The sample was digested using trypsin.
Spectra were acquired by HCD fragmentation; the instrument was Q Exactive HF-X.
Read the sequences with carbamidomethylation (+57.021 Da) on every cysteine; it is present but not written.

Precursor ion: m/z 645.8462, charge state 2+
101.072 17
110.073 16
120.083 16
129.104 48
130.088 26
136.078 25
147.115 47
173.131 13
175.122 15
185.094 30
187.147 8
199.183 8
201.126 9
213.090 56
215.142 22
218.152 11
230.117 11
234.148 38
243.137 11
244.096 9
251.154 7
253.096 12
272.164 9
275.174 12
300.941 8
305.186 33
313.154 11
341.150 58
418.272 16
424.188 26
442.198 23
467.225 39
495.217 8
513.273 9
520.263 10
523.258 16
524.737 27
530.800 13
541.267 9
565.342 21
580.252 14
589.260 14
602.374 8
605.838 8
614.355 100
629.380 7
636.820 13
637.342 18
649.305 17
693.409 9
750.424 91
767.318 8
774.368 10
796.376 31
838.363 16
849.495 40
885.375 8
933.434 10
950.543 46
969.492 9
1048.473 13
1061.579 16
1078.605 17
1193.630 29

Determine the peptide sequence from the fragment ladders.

The neutral mass calculated from the precursor m/z 645.8462 and charge 2+ is 1289.678 Da.

y ladder as read from the C-terminus, with water plus a proton (19.018) as the base:
y1 147.115: +128.097 = K
y2 234.148: +87.033 = S
y3 305.186: +71.038 = A
y4 418.272: +113.086 = L/I
y5 565.342: +147.070 = F
y7 750.424: +185.082 = a gap (could be A + N, or G + Q, in either order)
y8 849.495: +99.071 = V
y9 950.543: +101.048 = T
y10 1078.605: +128.062 = Q
y11 1193.630: +115.025 = D
MH+ minus the last y ion: 97.06 = P

From a start of one proton (1.007), the b ions read from the N-terminal end:
b2 213.090: +212.083 = a gap (could be D + P, in either order)
b3 341.150: +128.060 = Q
b4 442.198: +101.048 = T
b5 541.267: +99.069 = V

Result: PDQTV<185.082>FLASK, incomplete where a mass is shown. L stands for leucine or isoleucine, which have the same mass.

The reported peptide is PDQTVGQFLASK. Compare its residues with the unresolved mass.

GQ accounts for the 185.082 gap (calc. 185.080).
Calculated mass 1289.662 Da; observed 1289.678 Da.

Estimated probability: 99%
Fragment assignments: 101.072: Q immonium | 120.083: F immonium | 129.104: y1-H2O+ | 130.088: y1-NH3+ | 147.115: y1+ | 173.131: int. TV-CO | 185.094: a2+ | 201.126: int. TV | 213.090: b2+ | 230.117: int. QT | 234.148: y2+ | 244.096: int. DQ | 272.164: int. LAS | 305.186: y3+ | 313.154: a3+ | 341.150: b3+ | 418.272: y4+ | 424.188: b4-H2O+ | 442.198: b4+ | 513.273: a5+ | 523.258: b5-H2O+ | 530.800: y10-H2O++ | 541.267: b5+ | 565.342: y5+ | 750.424: y7+ | 849.495: y8+ | 950.543: y9+ | 1061.579: y10-NH3+ | 1078.605: y10+ | 1193.630: y11+